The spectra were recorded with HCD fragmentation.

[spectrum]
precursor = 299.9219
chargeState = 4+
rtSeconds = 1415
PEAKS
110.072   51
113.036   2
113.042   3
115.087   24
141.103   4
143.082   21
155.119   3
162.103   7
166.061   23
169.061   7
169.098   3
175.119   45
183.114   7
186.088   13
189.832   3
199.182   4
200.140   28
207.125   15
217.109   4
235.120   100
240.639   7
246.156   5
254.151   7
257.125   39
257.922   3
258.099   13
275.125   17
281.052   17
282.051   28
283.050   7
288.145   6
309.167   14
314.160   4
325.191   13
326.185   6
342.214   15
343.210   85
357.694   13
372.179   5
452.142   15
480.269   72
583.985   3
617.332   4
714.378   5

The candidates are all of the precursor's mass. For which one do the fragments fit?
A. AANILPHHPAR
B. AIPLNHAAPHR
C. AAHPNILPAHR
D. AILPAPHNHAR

Choose A, AANILPHHPAR.

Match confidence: 99%
Ion assignments: 175.119: y1 | 246.156: y2 | 343.210: y3 | 480.269: y4 | 240.639: y4^2 | 617.332: y5 | 309.167: y5^2 | 714.378: y6 | 357.694: y6^2 | 143.082: b2 | 257.125: b3 | 326.185: y3-17 | 115.087: a2 | 141.103: int(PA-28) | 169.098: int(PA) | 186.088: int(AN) | 207.125: int(PH-28) | 235.120: int(PH) | 275.125: int(HH) | 372.179: int(PHH) | 110.072: imm(H)